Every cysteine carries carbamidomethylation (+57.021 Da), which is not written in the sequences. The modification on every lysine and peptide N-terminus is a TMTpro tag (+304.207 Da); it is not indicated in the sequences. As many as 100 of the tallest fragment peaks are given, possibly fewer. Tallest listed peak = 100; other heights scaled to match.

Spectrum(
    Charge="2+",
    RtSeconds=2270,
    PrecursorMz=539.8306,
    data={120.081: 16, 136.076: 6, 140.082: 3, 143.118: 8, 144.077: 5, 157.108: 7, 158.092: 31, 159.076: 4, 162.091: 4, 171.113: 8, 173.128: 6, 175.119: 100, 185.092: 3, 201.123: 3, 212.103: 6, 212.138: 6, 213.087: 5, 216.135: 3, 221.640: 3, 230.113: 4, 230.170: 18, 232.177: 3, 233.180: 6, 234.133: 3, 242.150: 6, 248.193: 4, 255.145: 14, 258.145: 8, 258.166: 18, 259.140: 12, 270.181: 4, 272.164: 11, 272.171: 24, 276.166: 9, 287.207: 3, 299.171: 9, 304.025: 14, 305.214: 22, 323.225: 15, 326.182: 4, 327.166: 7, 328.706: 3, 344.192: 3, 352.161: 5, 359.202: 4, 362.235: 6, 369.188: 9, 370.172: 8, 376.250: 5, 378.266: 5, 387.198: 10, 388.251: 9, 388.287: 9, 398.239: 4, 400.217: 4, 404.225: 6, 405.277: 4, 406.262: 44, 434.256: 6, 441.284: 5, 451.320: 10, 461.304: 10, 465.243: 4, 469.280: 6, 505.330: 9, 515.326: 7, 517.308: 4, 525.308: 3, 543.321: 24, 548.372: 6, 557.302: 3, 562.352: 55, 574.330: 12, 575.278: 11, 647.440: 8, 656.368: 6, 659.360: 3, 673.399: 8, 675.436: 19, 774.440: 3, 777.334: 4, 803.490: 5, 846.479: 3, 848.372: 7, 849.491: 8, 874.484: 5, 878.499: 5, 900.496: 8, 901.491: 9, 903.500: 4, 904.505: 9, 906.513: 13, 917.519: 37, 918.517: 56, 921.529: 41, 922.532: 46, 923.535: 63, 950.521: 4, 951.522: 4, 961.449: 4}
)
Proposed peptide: TVGLQTR
Assignment confidence: confident
Modifications: only the fixed ones
Precursor mass error: -0.0 ppm
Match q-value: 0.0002
Taxon: Rattus norvegicus
Measured neutral mass: 1077.647 Da
Peaks accounted for:
* 157.11 = y1-H2O+
* 158.09 = y1-NH3+
* 175.12 = y1+
* 259.14 = y2-NH3+
* 270.18 = int. VGL
* 276.17 = y2+
* 299.17 = int. GLQ
* 305.21 = tag ion
* 378.27 = a1+
* 387.20 = y3-NH3+
* 398.24 = int. VGLQ
* 400.22 = int. GLQT
* 404.23 = y3+
* 406.26 = b1+
* 505.33 = b2+
* 517.31 = y4+
* 557.30 = y5-NH3+
* 562.35 = b3+
* 574.33 = y5+
* 647.44 = a4+
* 656.37 = y6-NH3+
* 673.40 = y6+
* 675.44 = b4+
* 803.49 = b5+

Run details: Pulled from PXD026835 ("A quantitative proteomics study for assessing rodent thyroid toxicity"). organism=Rattus norvegicus. Experimental condition: strain: Wistar (RjHan:WI), male; material: liver; fraction: 2. Protein digestion was performed with trypsin. Data were collected with HCD fragmentation on Q Exactive HF.